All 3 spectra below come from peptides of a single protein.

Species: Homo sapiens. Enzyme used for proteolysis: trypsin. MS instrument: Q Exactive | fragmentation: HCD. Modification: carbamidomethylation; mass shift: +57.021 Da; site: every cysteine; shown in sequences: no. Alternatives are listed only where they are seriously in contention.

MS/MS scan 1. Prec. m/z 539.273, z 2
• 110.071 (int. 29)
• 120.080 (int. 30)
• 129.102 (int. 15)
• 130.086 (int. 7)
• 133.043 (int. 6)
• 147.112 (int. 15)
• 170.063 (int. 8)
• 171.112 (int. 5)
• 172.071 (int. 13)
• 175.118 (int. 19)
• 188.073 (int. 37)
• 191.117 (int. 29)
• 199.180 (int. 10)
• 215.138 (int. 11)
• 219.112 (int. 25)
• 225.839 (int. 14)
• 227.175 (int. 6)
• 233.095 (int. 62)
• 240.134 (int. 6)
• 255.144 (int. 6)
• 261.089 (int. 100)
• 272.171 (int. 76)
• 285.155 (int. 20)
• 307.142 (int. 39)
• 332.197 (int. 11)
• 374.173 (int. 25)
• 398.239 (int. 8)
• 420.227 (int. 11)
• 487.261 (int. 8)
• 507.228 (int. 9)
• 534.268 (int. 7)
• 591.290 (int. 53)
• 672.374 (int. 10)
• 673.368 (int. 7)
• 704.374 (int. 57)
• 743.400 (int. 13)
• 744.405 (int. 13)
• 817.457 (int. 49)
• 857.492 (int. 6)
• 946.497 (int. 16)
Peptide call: MEILGNLCK (firm)
Peaks accounted for:
147.11,y1 +K
307.14,y2 +C
420.23,y3 +L
534.27,y4 +N
591.29,y5 +G
704.37,y6 +L
817.46,y7 +I
946.50,y8 +E
261.09,b2 +ME
374.17,b3 +I
487.26,b4 +L
129.10,y1-H2O
130.09,y1-NH3
233.10,a2
171.11,internal-LG
172.07,internal-GN
199.18,internal-IL-CO
227.18,internal-IL
285.16,internal-LGN
398.24,internal-ILGN
133.04,imm C(cam)

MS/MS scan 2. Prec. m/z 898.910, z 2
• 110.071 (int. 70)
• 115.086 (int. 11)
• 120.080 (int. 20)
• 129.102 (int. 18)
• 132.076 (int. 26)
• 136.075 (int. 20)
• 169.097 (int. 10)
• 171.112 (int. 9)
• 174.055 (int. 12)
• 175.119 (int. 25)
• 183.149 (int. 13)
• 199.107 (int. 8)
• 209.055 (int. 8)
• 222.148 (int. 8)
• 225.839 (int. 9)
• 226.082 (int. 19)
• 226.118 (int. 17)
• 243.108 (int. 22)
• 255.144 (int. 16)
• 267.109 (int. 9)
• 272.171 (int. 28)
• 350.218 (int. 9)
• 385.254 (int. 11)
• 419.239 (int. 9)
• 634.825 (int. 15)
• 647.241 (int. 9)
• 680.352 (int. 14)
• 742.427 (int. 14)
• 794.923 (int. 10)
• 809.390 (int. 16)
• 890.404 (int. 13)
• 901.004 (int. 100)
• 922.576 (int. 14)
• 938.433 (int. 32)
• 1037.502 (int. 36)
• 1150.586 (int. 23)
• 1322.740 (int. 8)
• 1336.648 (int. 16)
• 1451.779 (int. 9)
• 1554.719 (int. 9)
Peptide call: NQW[Dioxidation]GEIVEEFNFPR (good)
Peaks accounted for:
175.12,y1 +R
272.17,y2 +P
419.24,y3 +F
680.35,y5 +FN
809.39,y6 +E
938.43,y7 +E
1037.50,y8 +V
1150.59,y9 +I
1336.65,y11 +GE
1554.72,y12 +W[Dioxidation]
243.11,b2 +NQ
647.24,b5 +W[Dioxidation]GE
255.14,y2-NH3
226.08,b2-NH3
890.40,p-NH3²⁺
120.08,imm F

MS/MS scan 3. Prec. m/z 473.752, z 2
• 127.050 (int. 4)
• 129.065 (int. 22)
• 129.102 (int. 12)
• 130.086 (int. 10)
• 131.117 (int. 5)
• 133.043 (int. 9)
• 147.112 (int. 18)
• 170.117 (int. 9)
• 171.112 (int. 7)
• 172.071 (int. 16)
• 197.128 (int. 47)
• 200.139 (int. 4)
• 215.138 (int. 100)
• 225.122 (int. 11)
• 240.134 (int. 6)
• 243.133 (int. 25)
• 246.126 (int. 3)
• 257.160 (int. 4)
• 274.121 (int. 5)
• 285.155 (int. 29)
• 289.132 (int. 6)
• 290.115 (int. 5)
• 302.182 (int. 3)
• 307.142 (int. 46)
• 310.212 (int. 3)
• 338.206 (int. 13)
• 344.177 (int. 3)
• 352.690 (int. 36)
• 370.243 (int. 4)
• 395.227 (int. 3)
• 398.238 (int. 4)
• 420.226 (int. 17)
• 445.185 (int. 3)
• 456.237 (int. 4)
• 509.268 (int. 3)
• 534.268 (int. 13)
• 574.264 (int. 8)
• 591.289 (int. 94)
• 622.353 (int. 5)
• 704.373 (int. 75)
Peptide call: EILGNLCK (firm)
Peaks accounted for:
147.11,y1 +K
307.14,y2 +C
420.23,y3 +L
534.27,y4 +N
591.29,y5 +G
704.37,y6 +L
352.69,y6²⁺
243.13,b2 +EI
129.10,y1-H2O
130.09,y1-NH3
289.13,y2-H2O
290.12,y2-NH3
574.26,y5-NH3
344.18,y6-NH3²⁺
225.12,b2-H2O
338.21,b3-H2O
395.23,b4-H2O
509.27,b5-H2O
622.35,b6-H2O
215.14,a2
171.11,internal-LG
172.07,internal-GN
246.13,internal-LC-CO
274.12,internal-LC
285.16,internal-LGN
398.24,internal-ILGN
445.19,internal-GNLC
133.04,imm C(cam)

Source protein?
AT-rich interactive domain-containing protein 2 (ARID2, Q68CP9).